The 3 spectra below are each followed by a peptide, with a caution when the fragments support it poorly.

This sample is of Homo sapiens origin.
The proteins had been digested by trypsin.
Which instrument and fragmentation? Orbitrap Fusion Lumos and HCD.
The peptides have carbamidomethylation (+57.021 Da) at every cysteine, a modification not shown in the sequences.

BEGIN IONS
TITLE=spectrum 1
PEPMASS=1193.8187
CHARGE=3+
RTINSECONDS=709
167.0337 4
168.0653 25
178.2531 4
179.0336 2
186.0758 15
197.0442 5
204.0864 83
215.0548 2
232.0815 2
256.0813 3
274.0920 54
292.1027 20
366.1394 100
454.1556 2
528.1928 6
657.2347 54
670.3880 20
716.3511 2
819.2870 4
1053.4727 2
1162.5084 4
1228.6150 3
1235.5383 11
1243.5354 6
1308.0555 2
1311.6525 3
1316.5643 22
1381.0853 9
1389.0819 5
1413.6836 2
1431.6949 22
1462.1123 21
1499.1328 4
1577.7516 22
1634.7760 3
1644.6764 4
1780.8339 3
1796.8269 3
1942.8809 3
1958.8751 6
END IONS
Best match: no peptide assigned

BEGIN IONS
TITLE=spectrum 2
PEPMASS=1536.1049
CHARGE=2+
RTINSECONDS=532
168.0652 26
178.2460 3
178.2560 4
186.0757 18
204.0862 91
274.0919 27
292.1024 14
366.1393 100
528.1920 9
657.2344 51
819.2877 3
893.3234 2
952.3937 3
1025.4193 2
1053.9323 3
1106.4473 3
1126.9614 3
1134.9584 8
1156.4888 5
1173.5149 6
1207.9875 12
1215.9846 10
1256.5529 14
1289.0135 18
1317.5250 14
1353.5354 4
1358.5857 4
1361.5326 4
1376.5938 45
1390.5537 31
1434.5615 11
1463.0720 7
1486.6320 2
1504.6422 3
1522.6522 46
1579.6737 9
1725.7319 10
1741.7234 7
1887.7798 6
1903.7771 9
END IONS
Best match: no confident match

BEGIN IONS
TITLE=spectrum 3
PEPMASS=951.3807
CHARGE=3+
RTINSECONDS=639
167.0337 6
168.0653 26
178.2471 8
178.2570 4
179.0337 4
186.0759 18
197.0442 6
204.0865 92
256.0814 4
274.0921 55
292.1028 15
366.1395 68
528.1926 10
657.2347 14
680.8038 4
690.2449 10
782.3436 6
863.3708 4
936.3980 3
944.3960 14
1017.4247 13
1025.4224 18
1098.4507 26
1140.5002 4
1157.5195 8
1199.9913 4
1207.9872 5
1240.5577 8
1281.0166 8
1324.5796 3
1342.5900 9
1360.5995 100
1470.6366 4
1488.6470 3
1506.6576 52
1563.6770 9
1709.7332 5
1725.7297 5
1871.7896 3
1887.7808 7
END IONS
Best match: none found